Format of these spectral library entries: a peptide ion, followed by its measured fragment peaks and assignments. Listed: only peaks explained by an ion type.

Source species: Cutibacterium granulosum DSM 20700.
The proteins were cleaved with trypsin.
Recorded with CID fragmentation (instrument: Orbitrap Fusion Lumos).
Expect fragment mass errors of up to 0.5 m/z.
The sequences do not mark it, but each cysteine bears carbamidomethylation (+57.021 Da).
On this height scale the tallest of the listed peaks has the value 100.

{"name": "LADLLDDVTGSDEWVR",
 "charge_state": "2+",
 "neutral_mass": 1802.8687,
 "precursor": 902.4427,
 "mass_to_charge": [300.14, 413.33, 460.20, 526.37, 571.28, 589.31, 623.28, 641.37, 704.36, 739.47, 756.41, 757.30, 791.52, 792.33, 837.54, 848.46, 849.38, 855.50, 856.46, 949.54, 950.50, 956.62, 995.63, 1013.65, 1048.51, 1082.54, 1100.56, 1163.71, 1164.75, 1278.74, 1279.81, 1344.75, 1391.73, 1629.82],
 "I": [7, 6, 22, 15, 11, 14, 7, 17, 17, 8, 21, 6, 36, 7, 9, 100, 23, 30, 10, 99, 27, 29, 7, 7, 16, 7, 6, 33, 6, 41, 17, 12, 15, 12],
 "label": ["b3", "b4", "y3", "b5", "y4-H2O", "y4", "b6-H2O", "b6", "y5", "b7-NH3", "b7", "b7 iso1", "y6", "y6 iso1", "b8-H2O", "y7", "y7 iso1", "b8", "b8 iso1", "y8", "y8 iso1", "b9", "b10-H2O", "b10", "y9", "b11-H2O", "b11", "y10", "y10 iso1", "y11", "y11 iso1", "b13", "y12", "b15"]}
Posterior probability: 0.99

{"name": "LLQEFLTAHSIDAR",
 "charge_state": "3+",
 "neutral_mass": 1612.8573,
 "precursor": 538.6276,
 "mass_to_charge": [175.12, 199.20, 227.19, 246.18, 355.20, 361.30, 385.32, 435.90, 463.51, 484.34, 492.38, 532.93, 570.86, 630.64, 631.38, 685.11, 694.66, 744.49],
 "I": [3, 23, 27, 28, 9, 4, 4, 17, 10, 6, 7, 10, 4, 28, 7, 20, 100, 6],
 "label": ["y1", "a2", "b2", "y2", "b3", "y3", "y7++", "y8++", "y12+++", "b4", "y9++", "p-H2O+++", "b10++", "y11++", "b5", "b12++", "y12++", "b6"]}
Posterior probability: 0.99

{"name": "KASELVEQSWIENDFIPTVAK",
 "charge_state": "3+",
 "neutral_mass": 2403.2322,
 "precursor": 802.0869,
 "mass_to_charge": [515.33, 516.37, 628.48, 757.39, 758.09, 775.57, 885.59, 888.97, 890.60, 945.86, 972.55, 1004.58, 1005.52, 1116.59, 1117.61, 1133.60, 1134.64, 1158.66, 1246.75, 1271.74],
 "I": [100, 22, 25, 9, 10, 21, 10, 16, 12, 32, 8, 15, 7, 11, 8, 19, 15, 9, 6, 7],
 "label": ["y5", "y5 iso1", "y6", "b7", "b13++", "y7", "b8", "y15++ or b15++", "y8", "b16++", "b9", "y9", "y9 iso1", "y10-NH3", "y10-NH3 iso1", "y10", "y10 iso1", "b10", "y11", "b11"]}
Posterior probability: 0.99